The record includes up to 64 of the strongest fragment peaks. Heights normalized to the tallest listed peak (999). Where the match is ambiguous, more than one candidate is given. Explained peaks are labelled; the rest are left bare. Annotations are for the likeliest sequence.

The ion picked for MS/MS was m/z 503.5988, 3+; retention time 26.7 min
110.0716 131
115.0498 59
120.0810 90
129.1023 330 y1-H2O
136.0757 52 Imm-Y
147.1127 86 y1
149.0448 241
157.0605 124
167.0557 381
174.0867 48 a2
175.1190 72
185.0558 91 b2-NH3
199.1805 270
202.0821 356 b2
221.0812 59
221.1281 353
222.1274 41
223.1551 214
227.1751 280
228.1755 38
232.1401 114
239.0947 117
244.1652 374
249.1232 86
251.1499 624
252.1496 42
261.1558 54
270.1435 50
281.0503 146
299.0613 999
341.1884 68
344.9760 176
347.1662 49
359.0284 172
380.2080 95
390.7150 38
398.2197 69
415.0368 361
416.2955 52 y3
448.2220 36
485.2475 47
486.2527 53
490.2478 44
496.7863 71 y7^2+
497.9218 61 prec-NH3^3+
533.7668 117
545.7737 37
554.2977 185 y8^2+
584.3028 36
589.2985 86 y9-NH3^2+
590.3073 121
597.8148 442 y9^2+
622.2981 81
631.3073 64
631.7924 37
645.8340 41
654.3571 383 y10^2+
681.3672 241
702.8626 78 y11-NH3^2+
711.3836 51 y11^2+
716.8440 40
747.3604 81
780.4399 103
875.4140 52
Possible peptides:
- SNLSDRYQELRK [high, 99%]
Modified residues: none
Elemental formula: C63H105N21O22
Error: +0.2 ppm
Explained intensity: 25%
Bond coverage: 7 of 11
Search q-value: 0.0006
Taxon: Homo sapiens
Measured neutral mass: 1507.775 Da
Residues whose order the peaks leave open: R6-E9, L10-R11

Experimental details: The sample derives from Homo sapiens. Protease: trypsin. For these measurements the instrument was Q Exactive HF-X and fragmentation was done by HCD.